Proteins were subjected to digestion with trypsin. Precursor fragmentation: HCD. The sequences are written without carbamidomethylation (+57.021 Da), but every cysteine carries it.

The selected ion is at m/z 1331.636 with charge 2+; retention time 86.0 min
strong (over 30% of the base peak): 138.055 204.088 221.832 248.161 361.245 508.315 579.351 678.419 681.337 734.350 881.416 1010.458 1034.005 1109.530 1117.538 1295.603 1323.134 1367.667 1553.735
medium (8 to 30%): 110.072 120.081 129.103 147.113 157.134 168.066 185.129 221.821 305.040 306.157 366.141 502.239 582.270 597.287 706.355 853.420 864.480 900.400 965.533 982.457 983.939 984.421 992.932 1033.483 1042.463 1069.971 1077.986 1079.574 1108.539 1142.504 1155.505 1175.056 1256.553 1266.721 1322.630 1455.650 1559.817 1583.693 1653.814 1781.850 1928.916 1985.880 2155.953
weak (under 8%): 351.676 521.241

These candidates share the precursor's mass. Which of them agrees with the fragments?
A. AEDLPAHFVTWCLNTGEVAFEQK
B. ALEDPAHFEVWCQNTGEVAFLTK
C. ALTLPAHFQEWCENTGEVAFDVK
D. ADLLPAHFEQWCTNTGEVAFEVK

B fits best. Tally of matched b and y ions: 8 for A, 28 for B, 5 for C and 1 for D.

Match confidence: firm, 99%
Assigned peaks: 110.072 [immonium H] | 120.081 [immonium F] | 129.103 [y1-H2O] | 147.113 [y1] | 157.134 [a2] | 185.129 [b2] | 248.161 [y2] | 306.157 [int. PAH] | 361.245 [y3] | 508.315 [y4] | 579.351 [y5] | 582.270 [int. PAHFE] | 597.287 [b6] | 678.419 [y6] | 681.337 [int. PAHFEV] | 706.355 [a7] | 734.350 [b7] | 853.420 [a8] | 864.480 [y8] | 881.416 [b8] | 965.533 [y9] | 984.421 [b17-NH3(2+)] | 992.932 [b17(2+)] | 1010.458 [b9] | 1033.483 [y17(2+)] | 1042.463 [b18(2+)] | 1077.986 [b19(2+)] | 1079.574 [y10] | 1108.539 [y19-H2O(2+)] | 1109.530 [b10] | 1117.538 [y19(2+)] | 1142.504 [b20-H2O(2+)] | 1175.056 [y20(2+)] | 1295.603 [b11] | 1322.630 [precursor-H2O(2+)] | 1323.134 [precursor-NH3(2+)] | 1367.667 [y12] | 1455.650 [b12] | 1553.735 [y13] | 1583.693 [b13] | 1781.850 [y15] | 1928.916 [y16]